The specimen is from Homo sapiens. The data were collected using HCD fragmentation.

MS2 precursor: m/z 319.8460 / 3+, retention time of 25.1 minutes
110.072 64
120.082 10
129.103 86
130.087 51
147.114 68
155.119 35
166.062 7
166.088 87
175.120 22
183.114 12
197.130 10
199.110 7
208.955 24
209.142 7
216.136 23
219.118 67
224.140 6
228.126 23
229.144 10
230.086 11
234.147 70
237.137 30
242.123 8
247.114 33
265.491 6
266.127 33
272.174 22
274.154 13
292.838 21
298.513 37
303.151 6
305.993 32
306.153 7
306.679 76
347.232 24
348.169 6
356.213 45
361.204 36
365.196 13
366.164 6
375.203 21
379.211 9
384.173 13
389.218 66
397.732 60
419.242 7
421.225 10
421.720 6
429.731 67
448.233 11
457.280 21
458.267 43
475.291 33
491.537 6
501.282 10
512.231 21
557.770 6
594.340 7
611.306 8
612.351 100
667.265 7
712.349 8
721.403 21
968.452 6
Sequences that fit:
- VM(+15.99)VHQLSK (0.99)
PTMs: oxidation on M2; Elemental formula: C41H72N12O12S; Calculated monoisotopic mass: 956.5113 Da; Mass error: +5.0 ppm; Matched intensity: 67%; Bond coverage: 7 of 7; Source protein: Catenin beta-1 (CTNNB1, P35222); Species: Homo sapiens; Neutral mass: 956.516 Da; Order not shown by the fragments: none
Peaks accounted for: 147.114: y1; 234.147: y2; 347.232: y3; 475.291: y4; 612.351: y5; 306.679: y5(2+); 356.213: y6(2+); 429.731: y7(2+); 247.114: b2; 242.123: b4(2+); 611.306: b5; 306.153: b5(2+); 129.103: y1-H2O; 130.087: y1-NH3; 216.136: y2-H2O; 457.280: y4-H2O; 458.267: y4-NH3; 229.144: y4-H2O(2+); 594.340: y5-H2O; 397.732: y7-CH4SO(2+); 183.114: b2-CH4SO; 419.242: b4-CH4SO; 219.118: a2; 298.513: precursor-CH4SO(3+); 209.142: int(VH-CO); 237.137: int(VH); 266.127: int(HQ); 365.196: int(VHQ); 379.211: int(HQL); 384.173: int(M(+15.99)VH); 512.231: int(M(+15.99)VHQ); 110.072: Imm-H